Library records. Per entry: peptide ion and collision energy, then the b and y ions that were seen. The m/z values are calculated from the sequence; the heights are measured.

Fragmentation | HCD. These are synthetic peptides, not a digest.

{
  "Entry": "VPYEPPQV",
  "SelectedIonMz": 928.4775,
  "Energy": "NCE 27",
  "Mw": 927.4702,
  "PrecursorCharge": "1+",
  "peaks": [
  {"mass": 440.250, "height": 100, "ion": "y_4"},
  {"mass": 343.198, "height": 8, "ion": "y_3"},
  {"mass": 489.234, "height": 6, "ion": "b_4"},
  {"mass": 586.287, "height": 5, "ion": "b_5"},
  {"mass": 829.409, "height": 5, "ion": "y_7"},
  {"mass": 811.398, "height": 3, "ion": "b_7"},
  {"mass": 569.293, "height": 2, "ion": "y_5"},
  {"mass": 197.128, "height": 2, "ion": "b_2"},
  {"mass": 360.192, "height": 1, "ion": "b_3"},
  {"mass": 246.145, "height": 1, "ion": "y_2"},
  {"mass": 683.340, "height": 1, "ion": "b_6"},
  {"mass": 732.356, "height": 1, "ion": "y_6"}
]
}

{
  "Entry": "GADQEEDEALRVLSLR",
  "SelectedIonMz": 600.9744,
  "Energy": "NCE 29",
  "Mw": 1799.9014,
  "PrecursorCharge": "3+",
  "peaks": [
  {"mass": 715.386, "height": 100, "ion": "y_12++"},
  {"mass": 650.865, "height": 70, "ion": "y_11++"},
  {"mass": 836.929, "height": 40, "ion": "y_14++"},
  {"mass": 586.343, "height": 32, "ion": "y_10++"},
  {"mass": 244.093, "height": 30, "ion": "b_3"},
  {"mass": 779.415, "height": 25, "ion": "y_13++"},
  {"mass": 528.830, "height": 19, "ion": "y_9++"},
  {"mass": 129.066, "height": 15, "ion": "b_2"},
  {"mass": 464.309, "height": 11, "ion": "y_8++"},
  {"mass": 428.790, "height": 5, "ion": "y_7++"},
  {"mass": 375.235, "height": 4, "ion": "y_3"},
  {"mass": 372.248, "height": 4, "ion": "y_6++"},
  {"mass": 175.119, "height": 4, "ion": "y_1"},
  {"mass": 372.151, "height": 4, "ion": "b_4"},
  {"mass": 488.319, "height": 3, "ion": "y_4"},
  {"mass": 501.194, "height": 2, "ion": "b_5"},
  {"mass": 288.203, "height": 1, "ion": "y_2"},
  {"mass": 630.237, "height": 1, "ion": "b_6"}
]
}

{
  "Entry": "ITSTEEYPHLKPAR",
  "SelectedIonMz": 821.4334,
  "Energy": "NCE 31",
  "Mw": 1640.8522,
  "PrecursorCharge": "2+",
  "peaks": [
  {"mass": 818.500, "height": 100, "ion": "y_7"},
  {"mass": 343.209, "height": 50, "ion": "y_3"},
  {"mass": 714.367, "height": 39, "ion": "y_12++"},
  {"mass": 764.891, "height": 36, "ion": "y_13++"},
  {"mass": 471.304, "height": 29, "ion": "y_4"},
  {"mass": 981.563, "height": 29, "ion": "y_8"},
  {"mass": 1110.605, "height": 19, "ion": "y_9"},
  {"mass": 1427.728, "height": 18, "ion": "y_12"},
  {"mass": 670.852, "height": 13, "ion": "y_11++"},
  {"mass": 584.388, "height": 13, "ion": "y_5"},
  {"mass": 1239.648, "height": 13, "ion": "y_10"},
  {"mass": 1299.658, "height": 11, "ion": "b_11"},
  {"mass": 1171.563, "height": 10, "ion": "b_10"},
  {"mass": 215.139, "height": 10, "ion": "b_2"},
  {"mass": 409.753, "height": 9, "ion": "y_7++"},
  {"mass": 721.447, "height": 8, "ion": "y_6"},
  {"mass": 175.119, "height": 8, "ion": "y_1"},
  {"mass": 1058.479, "height": 7, "ion": "b_9"},
  {"mass": 1340.696, "height": 7, "ion": "y_11"},
  {"mass": 491.285, "height": 6, "ion": "y_8++"},
  {"mass": 555.806, "height": 5, "ion": "y_9++"},
  {"mass": 620.328, "height": 5, "ion": "y_10++"},
  {"mass": 661.304, "height": 5, "ion": "b_6"},
  {"mass": 824.367, "height": 4, "ion": "b_7"},
  {"mass": 1528.775, "height": 4, "ion": "y_13"},
  {"mass": 532.261, "height": 3, "ion": "b_5"},
  {"mass": 1467.748, "height": 2, "ion": "b_13"},
  {"mass": 246.156, "height": 2, "ion": "y_2"},
  {"mass": 403.219, "height": 1, "ion": "b_4"},
  {"mass": 921.420, "height": 1, "ion": "b_8"}
]
}

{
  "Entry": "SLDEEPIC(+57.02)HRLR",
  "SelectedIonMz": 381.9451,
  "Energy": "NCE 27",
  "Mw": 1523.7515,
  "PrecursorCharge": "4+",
  "peaks": [
  {"mass": 476.269, "height": 100, "ion": "y_7++"},
  {"mass": 540.790, "height": 23, "ion": "y_8++"},
  {"mass": 371.200, "height": 21, "ion": "y_5++"},
  {"mass": 427.743, "height": 20, "ion": "y_6++"},
  {"mass": 175.119, "height": 17, "ion": "y_1"},
  {"mass": 317.848, "height": 16, "ion": "y_7+++"},
  {"mass": 201.123, "height": 14, "ion": "b_2"},
  {"mass": 316.150, "height": 9, "ion": "b_3"},
  {"mass": 605.311, "height": 7, "ion": "y_9++"},
  {"mass": 662.825, "height": 5, "ion": "y_10++"},
  {"mass": 291.185, "height": 4, "ion": "y_4++"},
  {"mass": 288.203, "height": 4, "ion": "y_2"},
  {"mass": 445.193, "height": 2, "ion": "b_4"}
]
}

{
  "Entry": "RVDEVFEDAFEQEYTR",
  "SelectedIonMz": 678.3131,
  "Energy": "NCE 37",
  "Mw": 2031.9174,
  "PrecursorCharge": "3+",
  "peaks": [
  {"mass": 599.315, "height": 100, "ion": "b_5"},
  {"mass": 990.453, "height": 92, "ion": "b_8"},
  {"mass": 500.246, "height": 65, "ion": "b_4"},
  {"mass": 696.331, "height": 63, "ion": "y_5"},
  {"mass": 825.374, "height": 58, "ion": "y_6"},
  {"mass": 746.383, "height": 49, "ion": "b_6"},
  {"mass": 439.230, "height": 42, "ion": "y_3"},
  {"mass": 972.442, "height": 42, "ion": "y_7"},
  {"mass": 568.273, "height": 37, "ion": "y_4"},
  {"mass": 1061.490, "height": 31, "ion": "b_9"},
  {"mass": 371.204, "height": 30, "ion": "b_3"},
  {"mass": 175.119, "height": 30, "ion": "y_1"},
  {"mass": 276.167, "height": 25, "ion": "y_2"},
  {"mass": 875.426, "height": 15, "ion": "b_7"},
  {"mass": 1043.479, "height": 14, "ion": "y_8"},
  {"mass": 1158.506, "height": 11, "ion": "y_9"},
  {"mass": 1208.558, "height": 5, "ion": "b_10"},
  {"mass": 1337.601, "height": 3, "ion": "b_11"},
  {"mass": 1287.549, "height": 3, "ion": "y_10"},
  {"mass": 256.177, "height": 3, "ion": "b_2"},
  {"mass": 438.217, "height": 2, "ion": "b_7++"},
  {"mass": 373.695, "height": 2, "ion": "b_6++"},
  {"mass": 495.730, "height": 2, "ion": "b_8++"},
  {"mass": 220.119, "height": 1, "ion": "y_3++"},
  {"mass": 348.669, "height": 1, "ion": "y_5++"},
  {"mass": 486.725, "height": 1, "ion": "y_7++"},
  {"mass": 300.161, "height": 1, "ion": "b_5++"},
  {"mass": 531.249, "height": 1, "ion": "b_9++"},
  {"mass": 1434.617, "height": 1, "ion": "y_11"},
  {"mass": 669.304, "height": 1, "ion": "b_11++"}
]
}

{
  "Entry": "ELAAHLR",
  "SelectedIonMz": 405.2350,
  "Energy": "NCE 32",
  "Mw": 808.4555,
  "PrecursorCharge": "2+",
  "peaks": [
  {"mass": 567.336, "height": 100, "ion": "y_5"},
  {"mass": 175.119, "height": 55, "ion": "y_1"},
  {"mass": 496.299, "height": 50, "ion": "y_4"},
  {"mass": 288.203, "height": 37, "ion": "y_2"},
  {"mass": 425.262, "height": 36, "ion": "y_3"},
  {"mass": 248.653, "height": 21, "ion": "y_4++"},
  {"mass": 284.172, "height": 11, "ion": "y_5++"},
  {"mass": 243.134, "height": 9, "ion": "b_2"}
]
}

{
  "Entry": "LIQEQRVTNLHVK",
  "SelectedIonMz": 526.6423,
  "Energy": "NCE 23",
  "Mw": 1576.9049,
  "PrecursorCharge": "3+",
  "peaks": [
  {"mass": 676.376, "height": 100, "ion": "y_11++"},
  {"mass": 612.346, "height": 12, "ion": "y_10++"},
  {"mass": 732.918, "height": 12, "ion": "y_12++"},
  {"mass": 227.175, "height": 11, "ion": "b_2"},
  {"mass": 547.825, "height": 3, "ion": "y_9++"},
  {"mass": 355.234, "height": 2, "ion": "b_3"},
  {"mass": 666.873, "height": 1, "ion": "b_11++"},
  {"mass": 147.113, "height": 1, "ion": "y_1"},
  {"mass": 384.722, "height": 1, "ion": "b_6++"},
  {"mass": 483.796, "height": 1, "ion": "y_8++"}
]
}

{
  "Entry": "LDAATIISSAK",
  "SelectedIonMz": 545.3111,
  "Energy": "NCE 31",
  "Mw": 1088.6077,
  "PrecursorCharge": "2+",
  "peaks": [
  {"mass": 229.118, "height": 100, "ion": "b_2"},
  {"mass": 861.504, "height": 94, "ion": "y_9"},
  {"mass": 719.430, "height": 89, "ion": "y_7"},
  {"mass": 976.531, "height": 59, "ion": "y_10"},
  {"mass": 790.467, "height": 57, "ion": "y_8"},
  {"mass": 300.155, "height": 57, "ion": "b_3"},
  {"mass": 505.298, "height": 43, "ion": "y_5"},
  {"mass": 618.382, "height": 34, "ion": "y_6"},
  {"mass": 392.214, "height": 30, "ion": "y_4"},
  {"mass": 147.113, "height": 16, "ion": "y_1"},
  {"mass": 371.193, "height": 9, "ion": "b_4"},
  {"mass": 305.182, "height": 9, "ion": "y_3"},
  {"mass": 472.240, "height": 6, "ion": "b_5"},
  {"mass": 218.150, "height": 5, "ion": "y_2"},
  {"mass": 585.324, "height": 4, "ion": "b_6"},
  {"mass": 360.219, "height": 3, "ion": "y_7++"}
]
}

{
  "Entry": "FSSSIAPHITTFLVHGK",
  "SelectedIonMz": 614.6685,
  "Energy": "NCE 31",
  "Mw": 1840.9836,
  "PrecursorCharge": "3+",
  "peaks": [
  {"mass": 625.356, "height": 100, "ion": "y_11++"},
  {"mass": 804.449, "height": 73, "ion": "y_15++"},
  {"mass": 341.193, "height": 48, "ion": "y_3"},
  {"mass": 847.965, "height": 46, "ion": "y_16++"},
  {"mass": 235.108, "height": 44, "ion": "b_2"},
  {"mass": 902.509, "height": 44, "ion": "y_8"},
  {"mass": 576.830, "height": 38, "ion": "y_10++"},
  {"mass": 1249.705, "height": 35, "ion": "y_11"},
  {"mass": 660.875, "height": 35, "ion": "y_12++"},
  {"mass": 1015.594, "height": 25, "ion": "y_9"},
  {"mass": 760.933, "height": 22, "ion": "y_14++"},
  {"mass": 717.417, "height": 17, "ion": "y_13++"},
  {"mass": 204.134, "height": 17, "ion": "y_2"},
  {"mass": 801.462, "height": 12, "ion": "y_7"},
  {"mass": 440.262, "height": 11, "ion": "y_4"},
  {"mass": 1152.652, "height": 9, "ion": "y_10"},
  {"mass": 700.414, "height": 8, "ion": "y_6"},
  {"mass": 553.346, "height": 7, "ion": "y_5"},
  {"mass": 1320.742, "height": 5, "ion": "y_12"},
  {"mass": 508.300, "height": 2, "ion": "y_9++"},
  {"mass": 414.206, "height": 2, "ion": "b_8++"},
  {"mass": 147.113, "height": 1, "ion": "y_1"},
  {"mass": 827.405, "height": 1, "ion": "b_8"},
  {"mass": 522.256, "height": 1, "ion": "b_5"},
  {"mass": 322.140, "height": 1, "ion": "b_3"},
  {"mass": 451.758, "height": 1, "ion": "y_8++"}
]
}

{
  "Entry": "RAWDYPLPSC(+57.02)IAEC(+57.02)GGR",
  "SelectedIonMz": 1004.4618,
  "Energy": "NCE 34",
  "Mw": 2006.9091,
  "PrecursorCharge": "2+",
  "peaks": [
  {"mass": 529.252, "height": 100, "ion": "b_4"},
  {"mass": 1479.672, "height": 52, "ion": "y_13"},
  {"mass": 1316.609, "height": 24, "ion": "y_12"},
  {"mass": 1106.472, "height": 20, "ion": "y_10"},
  {"mass": 902.452, "height": 17, "ion": "b_7"},
  {"mass": 449.193, "height": 17, "ion": "y_4"},
  {"mass": 175.119, "height": 15, "ion": "y_1"},
  {"mass": 692.315, "height": 9, "ion": "b_5"}
]
}

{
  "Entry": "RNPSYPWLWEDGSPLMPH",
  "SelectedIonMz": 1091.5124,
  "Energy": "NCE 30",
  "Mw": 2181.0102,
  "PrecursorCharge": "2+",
  "peaks": [
  {"mass": 253.130, "height": 100, "ion": "y_2"},
  {"mass": 1929.895, "height": 22, "ion": "b_16"},
  {"mass": 156.077, "height": 21, "ion": "y_1"},
  {"mass": 618.299, "height": 19, "ion": "b_5"},
  {"mass": 1014.516, "height": 12, "ion": "b_8"},
  {"mass": 1444.664, "height": 12, "ion": "b_11"},
  {"mass": 594.307, "height": 11, "ion": "y_5"},
  {"mass": 1588.718, "height": 10, "ion": "b_13"},
  {"mass": 384.170, "height": 9, "ion": "y_3"},
  {"mass": 1200.595, "height": 7, "ion": "b_9"},
  {"mass": 738.360, "height": 6, "ion": "y_7"},
  {"mass": 271.151, "height": 5, "ion": "b_2"},
  {"mass": 1329.637, "height": 5, "ion": "b_10"},
  {"mass": 1168.509, "height": 5, "ion": "y_10"},
  {"mass": 1798.855, "height": 4, "ion": "b_15"},
  {"mass": 901.432, "height": 4, "ion": "b_7"},
  {"mass": 843.389, "height": 4, "ion": "b_14++"},
  {"mass": 1564.725, "height": 4, "ion": "y_13"},
  {"mass": 794.863, "height": 4, "ion": "b_13++"},
  {"mass": 899.931, "height": 3, "ion": "b_15++"},
  {"mass": 853.387, "height": 3, "ion": "y_8"},
  {"mass": 982.430, "height": 2, "ion": "y_9"},
  {"mass": 965.451, "height": 2, "ion": "b_16++"},
  {"mass": 455.236, "height": 1, "ion": "b_4"},
  {"mass": 1281.593, "height": 1, "ion": "y_11"},
  {"mass": 715.352, "height": 1, "ion": "b_6"},
  {"mass": 751.347, "height": 1, "ion": "b_12++"},
  {"mass": 1911.873, "height": 1, "ion": "y_16"},
  {"mass": 600.801, "height": 1, "ion": "b_9++"},
  {"mass": 1501.686, "height": 1, "ion": "b_12"},
  {"mass": 665.322, "height": 1, "ion": "b_10++"},
  {"mass": 497.254, "height": 1, "ion": "y_4"}
]
}

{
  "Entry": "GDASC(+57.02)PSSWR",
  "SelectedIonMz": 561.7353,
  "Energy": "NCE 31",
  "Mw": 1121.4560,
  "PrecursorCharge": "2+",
  "peaks": [
  {"mass": 632.315, "height": 100, "ion": "y_5"},
  {"mass": 792.346, "height": 23, "ion": "y_6"},
  {"mass": 244.093, "height": 18, "ion": "b_3"},
  {"mass": 879.378, "height": 14, "ion": "y_7"},
  {"mass": 175.119, "height": 14, "ion": "y_1"},
  {"mass": 535.262, "height": 11, "ion": "y_4"},
  {"mass": 396.677, "height": 9, "ion": "y_6++"},
  {"mass": 173.056, "height": 8, "ion": "b_2"}
]
}